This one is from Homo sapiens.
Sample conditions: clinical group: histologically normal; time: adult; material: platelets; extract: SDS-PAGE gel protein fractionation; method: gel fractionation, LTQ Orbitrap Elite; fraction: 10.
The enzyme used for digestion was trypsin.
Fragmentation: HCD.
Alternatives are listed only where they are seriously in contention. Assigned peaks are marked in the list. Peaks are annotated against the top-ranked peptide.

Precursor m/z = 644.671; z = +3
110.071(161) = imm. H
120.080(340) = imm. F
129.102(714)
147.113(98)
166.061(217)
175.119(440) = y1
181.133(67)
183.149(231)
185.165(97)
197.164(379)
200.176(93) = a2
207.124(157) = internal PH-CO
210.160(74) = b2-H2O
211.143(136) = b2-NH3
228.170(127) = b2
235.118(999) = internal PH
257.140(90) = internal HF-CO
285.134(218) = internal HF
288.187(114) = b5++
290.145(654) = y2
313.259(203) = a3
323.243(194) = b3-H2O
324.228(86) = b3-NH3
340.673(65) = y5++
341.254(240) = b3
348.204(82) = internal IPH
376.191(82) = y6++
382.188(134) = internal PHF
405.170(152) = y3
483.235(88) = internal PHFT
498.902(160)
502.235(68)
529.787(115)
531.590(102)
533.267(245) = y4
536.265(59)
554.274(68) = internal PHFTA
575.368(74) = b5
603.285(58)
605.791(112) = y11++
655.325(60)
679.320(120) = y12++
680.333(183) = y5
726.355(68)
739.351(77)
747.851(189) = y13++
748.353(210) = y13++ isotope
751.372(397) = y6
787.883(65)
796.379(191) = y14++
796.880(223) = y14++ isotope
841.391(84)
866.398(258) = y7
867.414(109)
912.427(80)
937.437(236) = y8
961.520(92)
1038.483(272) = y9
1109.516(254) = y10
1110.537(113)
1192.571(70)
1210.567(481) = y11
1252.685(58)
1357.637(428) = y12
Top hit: KVIPHFTATADAFKDDR (prob. 99%)
Intensity explained: 73%; Bonds covered: 15 of 16; Source protein: Protein disulfide-isomerase A5 (PDIA5, Q14554); Residues: 431-447; Taxon: Homo sapiens; Order taken from the database: K1-V2